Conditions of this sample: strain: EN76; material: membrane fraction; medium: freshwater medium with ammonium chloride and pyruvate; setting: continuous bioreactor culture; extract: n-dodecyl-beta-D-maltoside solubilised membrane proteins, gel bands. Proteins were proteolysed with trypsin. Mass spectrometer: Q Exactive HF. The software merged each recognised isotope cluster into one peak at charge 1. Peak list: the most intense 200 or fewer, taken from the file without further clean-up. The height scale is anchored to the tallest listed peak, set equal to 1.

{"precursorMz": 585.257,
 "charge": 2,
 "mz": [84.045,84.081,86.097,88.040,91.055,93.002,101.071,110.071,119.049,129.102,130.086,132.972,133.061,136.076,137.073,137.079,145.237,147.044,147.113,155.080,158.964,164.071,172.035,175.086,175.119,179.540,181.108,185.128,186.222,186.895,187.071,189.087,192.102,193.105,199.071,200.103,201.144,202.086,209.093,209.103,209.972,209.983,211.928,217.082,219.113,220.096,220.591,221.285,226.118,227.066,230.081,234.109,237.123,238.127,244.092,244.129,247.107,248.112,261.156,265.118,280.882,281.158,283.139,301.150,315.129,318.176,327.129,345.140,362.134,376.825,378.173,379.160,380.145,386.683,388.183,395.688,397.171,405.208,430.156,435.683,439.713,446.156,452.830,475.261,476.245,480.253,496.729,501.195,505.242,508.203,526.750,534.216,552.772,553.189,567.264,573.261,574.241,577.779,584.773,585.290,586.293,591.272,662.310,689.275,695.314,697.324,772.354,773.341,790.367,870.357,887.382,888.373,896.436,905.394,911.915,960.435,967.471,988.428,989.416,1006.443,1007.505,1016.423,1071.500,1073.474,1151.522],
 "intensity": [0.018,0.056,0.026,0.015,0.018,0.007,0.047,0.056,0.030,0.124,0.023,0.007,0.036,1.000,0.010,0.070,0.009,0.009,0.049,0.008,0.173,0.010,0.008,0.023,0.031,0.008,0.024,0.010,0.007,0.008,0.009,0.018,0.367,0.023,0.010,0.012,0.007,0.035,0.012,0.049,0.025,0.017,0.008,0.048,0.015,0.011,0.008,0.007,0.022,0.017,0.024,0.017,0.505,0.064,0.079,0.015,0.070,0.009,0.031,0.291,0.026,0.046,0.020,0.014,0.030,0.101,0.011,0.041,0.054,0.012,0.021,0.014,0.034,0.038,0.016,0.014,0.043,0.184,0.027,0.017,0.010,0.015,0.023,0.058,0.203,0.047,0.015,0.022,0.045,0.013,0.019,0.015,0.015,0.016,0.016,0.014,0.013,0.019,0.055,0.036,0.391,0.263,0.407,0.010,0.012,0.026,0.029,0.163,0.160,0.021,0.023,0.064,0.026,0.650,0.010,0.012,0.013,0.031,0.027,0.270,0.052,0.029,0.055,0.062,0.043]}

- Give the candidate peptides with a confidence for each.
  {"YTDQADASGNK": "99%"}

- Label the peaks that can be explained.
  136.076 Imm-Y, 905.394 y9, 237.123 a2, 662.310 y7, 265.118 b2, 1006.443 y10, 591.272 y6, 476.245 y5, 405.208 y4, 773.341 y8-NH3, 790.367 y8, 129.102 y1-H2O, 318.176 y3, 244.092 int. DQ, 247.107 b2-H2O, 137.079 Imm-Y 13C, 888.373 y9-NH3, 238.127 a2 13C, 84.081 Imm-K-NH3, 362.134 b3-H2O, 147.113 y1, 217.082 int. TD, 101.071 Imm-Q, 345.140 int. TDQ, 386.683 y8-H2O(2+), 380.145 b3, 988.428 y10-H2O, 261.156 y2, 315.129 int. DQA, 772.354 y8-H2O, 989.416 y10-NH3, 430.156 int. DQAD, 130.086 y1-NH3, 887.382 y9-H2O, 84.045 Imm-Q-NH3, 189.087 int. TD-CO, 388.183 y4-NH3, 244.129 y2-NH3, 88.040 Imm-D, 301.150 y3-NH3, 573.261 y6-H2O, 395.688 y8(2+), 574.241 y6-NH3, 508.203 b4, 200.103 int. QA, 327.129 int. TDQ-H2O, 199.071 int. TD-H2O, 187.071 int. AD, 248.112 b2-H2O 13C

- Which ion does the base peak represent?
  The ion Imm-Y gives the peak at m/z 136.076; it corresponds to the immonium ion of tyrosine.

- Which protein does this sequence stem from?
  Uncharacterized protein (NVIE_016740, A0A060HS03), residues 942 to 952.